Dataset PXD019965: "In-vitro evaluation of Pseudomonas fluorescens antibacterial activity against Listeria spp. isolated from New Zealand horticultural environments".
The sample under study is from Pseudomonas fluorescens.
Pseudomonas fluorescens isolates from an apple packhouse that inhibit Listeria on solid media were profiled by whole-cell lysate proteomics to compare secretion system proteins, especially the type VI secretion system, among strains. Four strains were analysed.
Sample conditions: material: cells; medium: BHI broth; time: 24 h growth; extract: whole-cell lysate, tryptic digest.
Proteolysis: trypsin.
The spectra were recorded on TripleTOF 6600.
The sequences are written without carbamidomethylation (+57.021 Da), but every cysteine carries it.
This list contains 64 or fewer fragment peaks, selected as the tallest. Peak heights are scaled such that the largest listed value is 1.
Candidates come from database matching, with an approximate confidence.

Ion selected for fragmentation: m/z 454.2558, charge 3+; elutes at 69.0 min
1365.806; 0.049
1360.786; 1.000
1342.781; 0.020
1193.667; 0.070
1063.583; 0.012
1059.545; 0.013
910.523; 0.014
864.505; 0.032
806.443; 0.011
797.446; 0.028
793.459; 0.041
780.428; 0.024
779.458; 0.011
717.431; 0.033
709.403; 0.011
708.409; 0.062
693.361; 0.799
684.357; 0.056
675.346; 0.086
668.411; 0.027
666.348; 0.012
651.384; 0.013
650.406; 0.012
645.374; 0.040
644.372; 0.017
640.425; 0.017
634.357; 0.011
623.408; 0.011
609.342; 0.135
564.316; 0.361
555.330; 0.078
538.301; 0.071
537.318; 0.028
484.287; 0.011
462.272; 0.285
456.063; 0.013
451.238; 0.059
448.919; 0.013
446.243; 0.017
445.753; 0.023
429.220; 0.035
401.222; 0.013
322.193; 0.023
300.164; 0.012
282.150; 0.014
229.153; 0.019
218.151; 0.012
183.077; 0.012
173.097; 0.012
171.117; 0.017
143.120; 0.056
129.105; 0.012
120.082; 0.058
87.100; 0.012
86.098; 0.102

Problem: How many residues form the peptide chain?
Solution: Its length is 11 residues.

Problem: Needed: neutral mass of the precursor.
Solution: It is 1359.746 Da, since (m/z − 1.00728) × 3 gives that value.

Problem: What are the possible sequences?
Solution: QKLNAIELEFR - near certain, 99%

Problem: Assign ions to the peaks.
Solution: {"322.193": "y2", "451.238": "y3", "564.316": "y4", "693.361": "y5", "806.443": "y6", "484.287": "b4", "555.330": "b5", "668.411": "b6", "797.446": "b7", "910.523": "b8", "675.346": "y5-H2O", "537.318": "b5-H2O", "538.301": "b5-NH3", "650.406": "b6-H2O", "651.384": "b6-NH3", "780.428": "b7-NH3", "86.098": "immonium L/I", "120.082": "immonium F"}

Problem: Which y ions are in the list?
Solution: y2, y3, y4, y5 and y6.

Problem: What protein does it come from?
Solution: Amidophosphoribosyltransferase (purF, A0A5E6MJL6), residues 347 to 357 (shared; other genes: 2).

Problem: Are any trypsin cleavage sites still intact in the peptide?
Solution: Total missed: 1 (after K2).

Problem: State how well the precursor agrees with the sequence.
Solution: The calculated m/z comes out at 454.2576, for an error of -4.0 ppm.